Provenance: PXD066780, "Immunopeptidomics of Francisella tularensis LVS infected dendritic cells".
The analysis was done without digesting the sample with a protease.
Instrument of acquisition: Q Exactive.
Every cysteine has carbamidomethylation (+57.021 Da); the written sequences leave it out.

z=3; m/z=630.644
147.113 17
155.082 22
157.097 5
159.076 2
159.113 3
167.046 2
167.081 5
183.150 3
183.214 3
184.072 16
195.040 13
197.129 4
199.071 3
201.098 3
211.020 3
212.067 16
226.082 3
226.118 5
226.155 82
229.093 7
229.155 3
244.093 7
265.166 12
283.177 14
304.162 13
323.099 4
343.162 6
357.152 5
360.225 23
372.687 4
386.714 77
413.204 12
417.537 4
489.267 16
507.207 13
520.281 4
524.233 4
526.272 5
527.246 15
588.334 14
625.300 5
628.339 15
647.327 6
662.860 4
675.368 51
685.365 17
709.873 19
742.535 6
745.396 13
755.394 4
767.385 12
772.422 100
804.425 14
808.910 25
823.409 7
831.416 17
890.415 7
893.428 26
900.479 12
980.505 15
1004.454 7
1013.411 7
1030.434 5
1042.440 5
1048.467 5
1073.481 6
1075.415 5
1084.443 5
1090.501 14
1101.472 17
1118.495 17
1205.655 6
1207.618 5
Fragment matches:
147.113,y1 +K
360.225,y3 +NV
489.267,y4 +E
588.334,y5 +V
675.368,y6 +S
772.422,y7 +P
386.714,y7^2+
900.479,y9 +GA
709.873,y14^2+
767.385,y15^2+ +D
831.416,y16^2+ +Q
229.093,b2 +NN
357.152,b3 +Q
524.233,b10^2+
1118.495,b11 +A
229.155,y2-NH3
755.394,y7-NH3
212.067,b2-NH3
1030.434,b10-NH3
1101.472,b11-NH3
201.098,a2
1090.501,a11
159.076,internal-SA
226.118,internal-GAP
244.093,internal-QD
343.162,internal-VEN
413.204,internal-PSVE
527.246,internal-PSVEN
Top candidate: NNQDFRGSAGAPSVENVK (firm)
Modifications: none | Molecular formula: C78H124N26O29 | Explained intensity: 52% | Backbone bonds with an ion: 11 of 17 | Observed mass: 1888.910 Da | Residues whose order the peaks leave open: F5-A9, N16-V17